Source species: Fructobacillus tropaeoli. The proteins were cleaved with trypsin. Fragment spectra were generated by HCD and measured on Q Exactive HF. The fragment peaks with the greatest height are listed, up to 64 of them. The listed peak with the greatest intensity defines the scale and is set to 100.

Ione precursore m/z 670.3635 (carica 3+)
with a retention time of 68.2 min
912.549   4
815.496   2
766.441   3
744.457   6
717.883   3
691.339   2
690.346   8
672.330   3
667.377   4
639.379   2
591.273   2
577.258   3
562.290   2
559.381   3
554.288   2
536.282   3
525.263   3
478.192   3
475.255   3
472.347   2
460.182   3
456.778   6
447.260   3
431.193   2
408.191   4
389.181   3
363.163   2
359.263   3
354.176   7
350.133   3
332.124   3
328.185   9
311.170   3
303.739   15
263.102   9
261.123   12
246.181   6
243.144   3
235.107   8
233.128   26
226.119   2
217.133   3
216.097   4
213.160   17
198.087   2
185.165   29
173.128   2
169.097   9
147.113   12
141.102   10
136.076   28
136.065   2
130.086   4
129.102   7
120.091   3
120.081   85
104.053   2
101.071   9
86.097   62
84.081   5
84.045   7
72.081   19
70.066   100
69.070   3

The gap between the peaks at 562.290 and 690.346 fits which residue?
The match is glutamine (Q): gap 128.056, residue mass 128.059.

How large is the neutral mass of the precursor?
Taking the proton mass 1.00728 off the m/z and then multiplying by 3 gives 2008.069 Da.

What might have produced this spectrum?
#1 IVDFSQPYFPAGQSLLVK (confidence 0.99)

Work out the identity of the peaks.
70.066 P immonium, 72.081 V immonium, 84.045 Q-NH3 immonium, 84.081 K-NH3 immonium, 86.097 L/I immonium, 101.071 Q immonium, 120.081 F immonium, 129.102 y1-H2O, 130.086 y1-NH3, 136.076 Y immonium, 141.102 internal PA-CO, 147.113 y1, 169.097 internal PA, 185.165 a2, 198.087 internal SQ-H2O, 213.160 b2, 216.097 internal SQ, 226.119 internal QP, 233.128 internal PY-CO, 235.107 internal FS, 246.181 y2, 261.123 internal PY, 263.102 internal DF, 328.185 b3, 332.124 internal DFS-H2O, 350.133 internal DFS, 354.176 internal PAGQ, 359.263 y3, 363.163 internal FSQ, 389.181 internal QPY, 408.191 internal PYF, 447.260 a4, 456.778 y9++, 472.347 y4, 475.255 b4, 478.192 internal DFSQ, 559.381 y5, 562.290 b5, 672.330 b6-H2O, 690.346 b6, 744.457 y7, 815.496 y8, 912.549 y9

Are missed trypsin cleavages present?
The peptide contains none.

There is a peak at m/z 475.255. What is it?
Ion: b4. m/z: 475.255. Corresponds to the first 4 residues (IVDF), charge 1+.

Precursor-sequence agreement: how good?
Calc. m/z 670.3629, error +0.8 ppm.